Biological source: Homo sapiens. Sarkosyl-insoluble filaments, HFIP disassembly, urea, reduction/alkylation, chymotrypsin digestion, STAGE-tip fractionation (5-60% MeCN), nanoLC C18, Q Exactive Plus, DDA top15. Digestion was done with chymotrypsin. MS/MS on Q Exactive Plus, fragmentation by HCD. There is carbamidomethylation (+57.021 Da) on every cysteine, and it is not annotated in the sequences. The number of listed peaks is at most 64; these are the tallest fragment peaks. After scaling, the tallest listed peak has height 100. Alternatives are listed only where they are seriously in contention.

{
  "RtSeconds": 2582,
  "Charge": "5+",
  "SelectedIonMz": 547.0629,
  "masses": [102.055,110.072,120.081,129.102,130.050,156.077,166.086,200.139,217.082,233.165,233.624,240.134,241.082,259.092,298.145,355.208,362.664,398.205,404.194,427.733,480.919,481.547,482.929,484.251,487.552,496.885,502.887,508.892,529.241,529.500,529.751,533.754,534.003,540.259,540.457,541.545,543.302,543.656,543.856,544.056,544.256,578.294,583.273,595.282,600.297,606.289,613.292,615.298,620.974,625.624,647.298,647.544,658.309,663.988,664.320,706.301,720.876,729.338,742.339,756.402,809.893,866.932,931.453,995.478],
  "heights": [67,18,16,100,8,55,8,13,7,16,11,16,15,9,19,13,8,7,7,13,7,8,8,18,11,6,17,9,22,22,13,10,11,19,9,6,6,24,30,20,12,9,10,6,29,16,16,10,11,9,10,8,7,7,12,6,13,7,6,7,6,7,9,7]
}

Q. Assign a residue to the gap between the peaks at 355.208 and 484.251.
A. For a gap of 129.043, the match is glutamate (E), with residue mass 129.043.

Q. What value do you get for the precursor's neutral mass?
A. It comes to 2730.278 Da, via (m/z − 1.00728) × 5.

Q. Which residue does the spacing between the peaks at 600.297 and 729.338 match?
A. Gap: 129.041 | Match: glutamate (E) | Residue mass: 129.043

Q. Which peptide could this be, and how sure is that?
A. KQVEDEKNSFREQLEEEEEAKH
ID confidence: almost certain

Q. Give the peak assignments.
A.
  156.077 y1
  355.208 y3
  484.251 y4
  613.292 y5
  742.339 y6
  625.624 y15+++
  600.297 b5
  729.338 b6
  809.893 b13++
  620.974 b15+++
  995.478 b16++
  663.988 b16+++
  233.624 y4-H2O++
  595.282 y5-H2O
  298.145 y5-H2O++
  362.664 y6-H2O++
  240.134 b2-NH3
  120.081 b2-H2O++
  583.273 b5-NH3
  543.656 precursor-NH3^5
  102.055 imm(E)
  110.072 imm(H)
  543.856 precursor-NH3^5 isotope
  544.056 precursor-NH3^5 2nd isotope
  544.256 precursor-NH3^5 3rd isotope
  664.320 b16+++ isotope

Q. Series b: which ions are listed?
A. b5, b6, b13, b15 and b16.